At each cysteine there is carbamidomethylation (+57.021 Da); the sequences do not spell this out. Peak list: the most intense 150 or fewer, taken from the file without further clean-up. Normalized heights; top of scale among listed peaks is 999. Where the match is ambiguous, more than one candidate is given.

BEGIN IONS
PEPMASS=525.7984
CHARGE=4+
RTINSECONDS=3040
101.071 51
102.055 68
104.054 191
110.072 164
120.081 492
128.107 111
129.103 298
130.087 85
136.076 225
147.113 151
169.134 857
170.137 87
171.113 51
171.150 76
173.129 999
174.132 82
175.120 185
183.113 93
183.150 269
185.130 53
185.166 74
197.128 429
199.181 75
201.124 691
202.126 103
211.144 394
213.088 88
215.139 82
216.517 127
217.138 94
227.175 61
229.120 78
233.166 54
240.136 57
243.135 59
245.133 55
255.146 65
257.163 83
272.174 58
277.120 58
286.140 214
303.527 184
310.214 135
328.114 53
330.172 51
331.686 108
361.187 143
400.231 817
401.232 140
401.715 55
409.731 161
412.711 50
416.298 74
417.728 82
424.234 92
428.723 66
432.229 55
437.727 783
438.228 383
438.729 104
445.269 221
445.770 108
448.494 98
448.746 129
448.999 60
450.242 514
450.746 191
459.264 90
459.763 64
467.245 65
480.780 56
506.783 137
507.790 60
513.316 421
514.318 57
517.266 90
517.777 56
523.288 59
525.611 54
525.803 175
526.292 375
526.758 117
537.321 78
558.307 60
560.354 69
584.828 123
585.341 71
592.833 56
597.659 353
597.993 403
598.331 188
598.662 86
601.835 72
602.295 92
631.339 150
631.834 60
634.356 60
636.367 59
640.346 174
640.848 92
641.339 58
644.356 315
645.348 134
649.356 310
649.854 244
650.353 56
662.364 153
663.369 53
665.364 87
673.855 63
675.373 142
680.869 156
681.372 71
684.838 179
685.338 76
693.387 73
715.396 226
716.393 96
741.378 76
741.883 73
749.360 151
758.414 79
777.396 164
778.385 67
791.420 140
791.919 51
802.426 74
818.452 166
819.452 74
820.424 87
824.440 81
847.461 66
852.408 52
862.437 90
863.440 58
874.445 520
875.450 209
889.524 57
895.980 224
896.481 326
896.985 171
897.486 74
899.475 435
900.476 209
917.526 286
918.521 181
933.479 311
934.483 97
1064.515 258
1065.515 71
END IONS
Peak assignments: imm(M) = 104.054, imm(H) = 110.072, y1-H2O+ = 129.103, y1-NH3+ = 130.087, y1+ = 147.113, a2+ = 183.150, b2+ = 211.144, b3+ = 310.214, internal PDD = 328.114, y5++ = 331.686, internal MIR = 401.232, y3+ = 416.298, y7-H2O++ = 428.723, y7++ = 437.727, y7++ M+1 = 438.228, y7++ M+2 = 438.729, y17++++ = 448.494, y17++++ M+1 = 448.746, y17++++ M+2 = 448.999, internal PIVLH = 560.354, y17+++ = 597.659, y17+++ M+1 = 597.993, y17+++ M+2 = 598.331, y17+++ M+3 = 598.662, y5-H2O+ = 644.356, y5+ = 662.364, y5+ M+1 = 663.369, y13++ = 684.838, y13++ M+1 = 685.338, y14++ = 741.378, y14++ M+1 = 741.883, y6+ = 777.396, y16++ = 847.461, y7+ = 874.445, y7+ M+1 = 875.450, y17++ = 895.980, y17++ M+1 = 896.481, y17++ M+2 = 896.985, y17++ M+3 = 897.486, b18++ = 899.475
Sequence: IPVPIVLHGGSGVPDDMIRK
Estimated confidence: firm, 99%
Modifications: none
Molecular formula: C94H158N26O26S
Monoisotopic mass: 2099.1561 Da
Precursor mass error: +4.0 ppm
Intensity explained: 33%
Cleavages seen: 11 of 19
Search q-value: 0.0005
Measured neutral mass: 2099.164 Da
Order taken from the database: I1-P2, I5-V6, H8-V13, D16-M17

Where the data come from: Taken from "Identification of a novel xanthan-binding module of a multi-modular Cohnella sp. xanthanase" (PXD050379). Sample origin: Cohnella sp. Experimental condition: strain: 56 VKM B-36720; genome: JAZDQE000000000; material: culture supernatant (secretome); extract: in-gel tryptic digest. The digest was prepared with trypsin. Measured on Q Exactive HF (HCD).